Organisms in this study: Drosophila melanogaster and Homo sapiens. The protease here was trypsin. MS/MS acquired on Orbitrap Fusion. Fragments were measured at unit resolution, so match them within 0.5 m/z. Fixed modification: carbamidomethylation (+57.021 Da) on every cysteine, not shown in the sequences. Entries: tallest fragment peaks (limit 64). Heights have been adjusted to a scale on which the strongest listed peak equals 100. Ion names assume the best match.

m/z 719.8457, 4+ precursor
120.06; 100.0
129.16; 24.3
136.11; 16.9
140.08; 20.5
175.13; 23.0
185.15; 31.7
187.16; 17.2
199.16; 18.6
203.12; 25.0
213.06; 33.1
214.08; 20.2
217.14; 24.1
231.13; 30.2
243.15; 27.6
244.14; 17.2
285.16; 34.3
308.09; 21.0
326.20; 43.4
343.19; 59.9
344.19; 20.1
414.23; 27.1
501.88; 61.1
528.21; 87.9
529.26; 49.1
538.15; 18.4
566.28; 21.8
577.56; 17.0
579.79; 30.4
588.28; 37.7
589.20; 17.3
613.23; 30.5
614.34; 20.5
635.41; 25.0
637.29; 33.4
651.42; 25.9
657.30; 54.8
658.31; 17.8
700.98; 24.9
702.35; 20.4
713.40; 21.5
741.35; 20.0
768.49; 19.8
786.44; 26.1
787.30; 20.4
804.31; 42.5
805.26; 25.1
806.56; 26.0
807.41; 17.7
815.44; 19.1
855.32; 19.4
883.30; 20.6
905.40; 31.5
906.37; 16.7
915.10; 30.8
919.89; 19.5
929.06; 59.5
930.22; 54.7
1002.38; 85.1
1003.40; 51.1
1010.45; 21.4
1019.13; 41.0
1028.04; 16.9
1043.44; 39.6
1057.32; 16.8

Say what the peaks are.
| m/z | ion |
|---|---|
| 175.13 | y1 |
| 343.19 | y3 |
| 414.23 | y4 |
| 528.21 | y5 |
| 657.30 | y6 |
| 804.31 | y7 |
| 905.40 | y8 |
| 1002.38 | y9 |
| 501.88 | y9^2 |
| 1010.45 | y18^2 |
| 768.49 | y20^3 |
| 231.13 | b2 |
| 213.06 | b2-H2O |
| 929.06 | b16-H2O^2 |
| 1028.04 | b18-H2O^2 |
| 203.12 | a2 |
| 120.06 | imm F |
| 658.31 | y6+i |
| 805.26 | y7+i |
| 906.37 | y8+i |
| 1003.40 | y9+i |

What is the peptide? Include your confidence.
ETIETPWHVGIDHDPFPTFENAPAR
Chance of being right: 99%
Close rivals: none found